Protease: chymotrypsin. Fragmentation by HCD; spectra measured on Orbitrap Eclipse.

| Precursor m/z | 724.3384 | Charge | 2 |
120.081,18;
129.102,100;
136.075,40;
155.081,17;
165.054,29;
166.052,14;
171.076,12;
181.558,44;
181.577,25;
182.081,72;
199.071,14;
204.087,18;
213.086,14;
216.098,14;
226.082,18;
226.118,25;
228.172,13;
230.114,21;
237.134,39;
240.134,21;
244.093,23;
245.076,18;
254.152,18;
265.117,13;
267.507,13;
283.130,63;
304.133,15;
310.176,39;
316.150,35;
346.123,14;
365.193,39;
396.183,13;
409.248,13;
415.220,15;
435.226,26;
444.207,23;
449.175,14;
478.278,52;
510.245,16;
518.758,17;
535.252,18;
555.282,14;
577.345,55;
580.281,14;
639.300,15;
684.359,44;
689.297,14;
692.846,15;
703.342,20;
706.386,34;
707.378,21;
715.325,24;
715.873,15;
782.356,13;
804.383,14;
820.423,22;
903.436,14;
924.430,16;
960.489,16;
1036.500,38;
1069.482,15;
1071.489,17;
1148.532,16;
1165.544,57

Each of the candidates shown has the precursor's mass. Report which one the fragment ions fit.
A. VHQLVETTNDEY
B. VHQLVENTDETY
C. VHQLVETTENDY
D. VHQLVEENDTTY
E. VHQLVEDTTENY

The peptide is VHQLVENTDETY (B).

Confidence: 99%
Labelled peaks: 136.075 Y immonium, 182.081 y1, 237.134 b2, 265.117 y2-H2O, 283.130 y2, 346.123 internal TDE, 365.193 b3, 444.207 internal VENT, 478.278 b4, 510.245 b9-NH3++, 518.758 b9++, 577.345 b5, 706.386 b6, 715.325 parent-H2O++, 820.423 b7, 1036.500 b9, 1148.532 b10-NH3, 1165.544 b10